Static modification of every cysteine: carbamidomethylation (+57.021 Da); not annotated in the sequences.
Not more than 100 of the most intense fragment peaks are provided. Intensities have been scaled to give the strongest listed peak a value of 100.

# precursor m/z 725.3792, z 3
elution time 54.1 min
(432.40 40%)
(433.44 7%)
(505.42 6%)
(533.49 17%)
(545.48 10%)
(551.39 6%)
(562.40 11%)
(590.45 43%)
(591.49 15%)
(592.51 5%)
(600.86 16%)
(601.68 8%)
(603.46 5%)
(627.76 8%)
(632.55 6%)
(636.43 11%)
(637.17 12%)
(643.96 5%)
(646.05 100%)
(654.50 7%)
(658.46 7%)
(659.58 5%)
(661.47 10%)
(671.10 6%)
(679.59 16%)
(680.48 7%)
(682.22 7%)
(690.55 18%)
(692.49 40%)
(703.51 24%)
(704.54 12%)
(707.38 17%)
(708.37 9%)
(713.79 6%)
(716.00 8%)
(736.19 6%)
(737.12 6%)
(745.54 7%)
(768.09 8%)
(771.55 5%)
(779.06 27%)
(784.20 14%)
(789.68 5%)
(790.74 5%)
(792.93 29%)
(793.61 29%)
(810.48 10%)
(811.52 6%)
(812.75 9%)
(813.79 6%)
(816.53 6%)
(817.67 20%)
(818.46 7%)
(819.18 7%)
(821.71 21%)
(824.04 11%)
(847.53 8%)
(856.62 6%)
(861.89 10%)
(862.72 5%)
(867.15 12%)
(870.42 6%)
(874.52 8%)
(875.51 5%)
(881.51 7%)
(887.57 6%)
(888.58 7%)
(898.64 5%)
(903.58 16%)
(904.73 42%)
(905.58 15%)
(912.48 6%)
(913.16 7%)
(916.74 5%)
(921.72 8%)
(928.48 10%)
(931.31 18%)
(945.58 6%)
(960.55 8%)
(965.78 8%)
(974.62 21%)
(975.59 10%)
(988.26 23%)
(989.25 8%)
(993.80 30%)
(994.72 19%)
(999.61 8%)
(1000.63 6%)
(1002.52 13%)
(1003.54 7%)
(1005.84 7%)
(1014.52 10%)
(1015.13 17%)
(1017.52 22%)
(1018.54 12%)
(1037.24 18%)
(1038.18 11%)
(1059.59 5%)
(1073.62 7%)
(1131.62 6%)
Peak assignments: 533.49 -> y4 | 551.39 -> b10++ | 590.45 -> y5 | 591.49 -> y5 13C | 600.86 -> b11++ | 636.43 -> b12++ or b6-H2O | 637.17 -> y12++ | 654.50 -> b6 | 703.51 -> y6 | 704.54 -> y6 13C | 792.93 -> b15++ | 816.53 -> y7 | 821.71 -> b16++ | 903.58 -> y8 | 931.31 -> y17++ | 974.62 -> y9 | 975.59 -> y9 13C | 988.26 -> y18++ | 1014.52 -> b19++
Peptide: AQNPDKTM[Oxidation]AQVASLLGSIWK [near certain]
PTMs: oxidation on M8
Chemical formula: C95H156N26O30S
Monoisotopic mass: 2173.1201 Da
Error: -2.0 ppm
Matched intensity: 25%
Backbone bonds with an ion: 12 of 19
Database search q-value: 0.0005
Source protein: HMG box domain-containing protein (CHLRE_16g672300v5, A8J3F0)
Residues: 156-175
Taxon: Chlamydomonas reinhardtii
Order not fixed by the main ion series: A1-Q2, P4-K6, T7-M8, A9-Q10, S17-W19

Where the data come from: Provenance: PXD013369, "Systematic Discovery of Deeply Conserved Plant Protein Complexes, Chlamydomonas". Species sampled: Chlamydomonas reinhardtii. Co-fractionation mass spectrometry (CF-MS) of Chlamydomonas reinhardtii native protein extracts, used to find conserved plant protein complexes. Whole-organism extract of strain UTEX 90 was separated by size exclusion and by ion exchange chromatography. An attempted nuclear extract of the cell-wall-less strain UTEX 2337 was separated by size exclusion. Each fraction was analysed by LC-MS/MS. Experimental condition: run type: fraction series; material: whole cells; fraction: 50. enzyme=trypsin. How were the ions fragmented? By CID. Fragment tolerance: 0.5 m/z.